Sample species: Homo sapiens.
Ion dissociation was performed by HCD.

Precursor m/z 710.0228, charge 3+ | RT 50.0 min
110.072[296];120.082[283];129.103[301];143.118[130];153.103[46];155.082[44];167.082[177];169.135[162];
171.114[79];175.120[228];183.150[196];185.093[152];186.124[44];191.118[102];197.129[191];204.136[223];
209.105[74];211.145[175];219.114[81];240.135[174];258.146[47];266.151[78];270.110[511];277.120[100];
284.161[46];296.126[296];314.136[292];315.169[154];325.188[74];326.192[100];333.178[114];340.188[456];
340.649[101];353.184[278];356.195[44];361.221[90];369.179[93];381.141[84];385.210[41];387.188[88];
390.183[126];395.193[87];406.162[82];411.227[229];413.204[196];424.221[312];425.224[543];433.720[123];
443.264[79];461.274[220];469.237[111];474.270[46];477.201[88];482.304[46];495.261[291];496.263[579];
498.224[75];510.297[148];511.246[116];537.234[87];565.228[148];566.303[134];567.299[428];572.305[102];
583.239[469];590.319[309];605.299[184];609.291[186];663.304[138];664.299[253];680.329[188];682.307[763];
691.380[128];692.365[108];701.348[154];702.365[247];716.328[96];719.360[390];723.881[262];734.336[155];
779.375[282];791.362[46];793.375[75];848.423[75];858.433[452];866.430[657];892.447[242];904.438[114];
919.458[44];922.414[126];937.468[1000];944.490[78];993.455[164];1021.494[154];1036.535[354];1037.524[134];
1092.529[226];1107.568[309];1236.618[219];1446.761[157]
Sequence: VPSEPGDPLEAVAFEEKEGK
Confidence in the match: 98%
Modifications: none | Formula: C94H146N22O34 | Monoisotopic mass: 2127.0372 Da | Cleavages seen: 14 of 19 | Protein: Tyrosine 3-monooxygenase (TH, P07101) | Measured neutral mass: 2127.047 Da
Marked peaks: y2 (204.136), y3 (333.178), y4 (461.274), y5 (590.319), y6 (719.360), y7 (866.430), y7(2+) (433.720), y8 (937.468), y8(2+) (469.237), y9 (1036.535), y10 (1107.568), y11 (1236.618), y13 (1446.761), y13(2+) (723.881), y16(2+) (858.433), b2 (197.129), b3 (284.161), b4 (413.204), b7 (682.307), b9 (892.447), b10 (1021.494), b11 (1092.529), y1-H2O (129.103), y2-H2O (186.124), y3-H2O (315.169), y4-H2O (443.264), y5-H2O (572.305), y6-H2O (701.348), y7-H2O (848.423), y8-H2O (919.458), b3-H2O (266.151), b4-H2O (395.193), b7-H2O (664.299), a2 (169.135), a4 (385.210), int. AV-CO (143.118), int. PG (155.082), int. PS-H2O (167.082), int. AV (171.114), int. PL-CO (183.150), int. PS (185.093), int. AF-CO (191.118), int. PL (211.145), int. AF (219.114), int. EK-H2O (240.135), int. EK (258.146), int. PGD (270.110), int. FE (277.120), int. PSE-H2O (296.126), int. PSE (314.136), int. PLE (340.188), int. EEK-H2O (369.179), int. EEK (387.188), int. FEE (406.162), int. PLEA (411.227), int. AFEE (477.201), int. PLEAV (510.297), int. PSEPGD (583.239), int. PGDPLE (609.291), imm(F) (120.082)